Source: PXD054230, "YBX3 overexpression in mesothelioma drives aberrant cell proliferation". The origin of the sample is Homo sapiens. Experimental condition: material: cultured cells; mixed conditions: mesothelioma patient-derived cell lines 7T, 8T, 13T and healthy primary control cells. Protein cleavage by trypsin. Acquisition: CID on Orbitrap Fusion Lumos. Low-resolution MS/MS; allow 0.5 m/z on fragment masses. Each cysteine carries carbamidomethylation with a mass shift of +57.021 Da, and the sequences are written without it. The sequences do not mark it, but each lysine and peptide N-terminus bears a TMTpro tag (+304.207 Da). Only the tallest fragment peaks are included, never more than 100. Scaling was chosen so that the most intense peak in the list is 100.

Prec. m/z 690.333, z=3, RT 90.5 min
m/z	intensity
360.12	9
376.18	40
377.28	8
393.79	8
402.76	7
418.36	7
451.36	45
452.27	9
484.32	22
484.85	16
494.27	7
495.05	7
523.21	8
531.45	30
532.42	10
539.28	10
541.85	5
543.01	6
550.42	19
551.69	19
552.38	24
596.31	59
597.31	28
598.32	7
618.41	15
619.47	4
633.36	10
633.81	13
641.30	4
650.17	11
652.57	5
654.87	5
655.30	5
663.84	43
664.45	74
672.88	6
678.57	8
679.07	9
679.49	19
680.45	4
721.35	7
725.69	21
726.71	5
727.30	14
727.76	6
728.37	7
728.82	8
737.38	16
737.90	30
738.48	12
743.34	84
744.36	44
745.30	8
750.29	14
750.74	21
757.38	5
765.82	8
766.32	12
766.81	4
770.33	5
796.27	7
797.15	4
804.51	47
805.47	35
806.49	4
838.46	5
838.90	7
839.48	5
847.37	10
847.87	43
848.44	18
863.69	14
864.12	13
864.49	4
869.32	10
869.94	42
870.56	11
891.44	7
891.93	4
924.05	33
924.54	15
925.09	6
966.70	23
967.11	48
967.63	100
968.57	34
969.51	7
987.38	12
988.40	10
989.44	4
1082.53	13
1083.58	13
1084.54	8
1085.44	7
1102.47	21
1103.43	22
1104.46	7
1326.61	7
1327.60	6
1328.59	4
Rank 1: LISWYDN[+0.9840]EFGYSNR
P(correct): 0.90
Chemical formula: C89[13C]7H134N20[15N]2O29
Calculated monoisotopic mass: 2067.9863 Da
Explained intensity: 44%
Bond coverage: 10 of 13
Precursor neutral mass: 2067.977 Da
Fragment ions:
967.63 → b5
743.34 → y6
596.31 → y5
804.51 → b4
744.36 → y6 isotope
663.84 → b8++
847.87 → b11++
376.18 → y3
968.57 → b5 isotope
531.45 → b2
597.31 → y5 isotope
1102.47 → y9
551.69 → y9++
737.38 → b9++
618.41 → b3
1082.53 → b6
987.38 → y8
539.28 → y4
532.42 → b2 isotope
633.36 → y10++
377.28 → y3 isotope
494.27 → y8++
418.36 → b1
1326.61 → b8
1327.60 → b8 isotope
838.46 → b11-H2O++
654.87 → b8-H2O++
619.47 → b3 isotope